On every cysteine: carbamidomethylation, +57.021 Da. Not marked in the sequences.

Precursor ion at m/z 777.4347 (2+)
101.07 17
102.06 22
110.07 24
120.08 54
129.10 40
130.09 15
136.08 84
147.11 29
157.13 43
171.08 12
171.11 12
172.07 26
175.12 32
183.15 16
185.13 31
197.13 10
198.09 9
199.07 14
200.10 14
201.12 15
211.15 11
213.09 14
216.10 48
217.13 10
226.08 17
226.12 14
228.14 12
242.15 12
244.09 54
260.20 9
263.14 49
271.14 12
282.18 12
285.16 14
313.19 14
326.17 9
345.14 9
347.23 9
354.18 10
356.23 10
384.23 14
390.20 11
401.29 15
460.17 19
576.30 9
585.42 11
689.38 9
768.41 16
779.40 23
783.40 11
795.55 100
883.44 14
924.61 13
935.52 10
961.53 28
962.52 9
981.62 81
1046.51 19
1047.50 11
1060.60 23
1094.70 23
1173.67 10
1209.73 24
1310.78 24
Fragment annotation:
imm E	102.06
y1	175.12
a2	216.10
b2-18	226.08
b2	244.09
int PIA	282.18
b3	345.14
y3	401.29
b4	460.17
y5	585.42
y7	795.55
y9	981.62
y10	1094.70
y11	1209.73
y12	1310.78
Sequence: NETDLGEPIAILLR
Reliability: firm
Lower-ranked matches: none found
Modifications: none
Calculated monoisotopic mass: 1552.8461 Da
Backbone bonds with an ion: 8 of 13
Protein match: NADH dehydrogenase (Ubiquinone) complex I, assembly factor 6 (NDU1, A0A1D8PJ15)
Observed mass: 1552.855 Da
Order taken from the database: N1-E2, G6-E7, P8-I9, A10-I11
Looks chimeric with: NKPDISQIYNLYDFEFVAR/3 at m/z 778.06, with y6 768.41, b7 783.40, y7 883.44, y8 1046.51

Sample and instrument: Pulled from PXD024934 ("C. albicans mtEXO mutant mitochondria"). Organism: Candida albicans. Recorded for this sample: material: isolated mitochondria; extract: FASP trypsin digest. Digestion: trypsin. Mass spectrometer LTQ Orbitrap Elite, fragmentation HCD.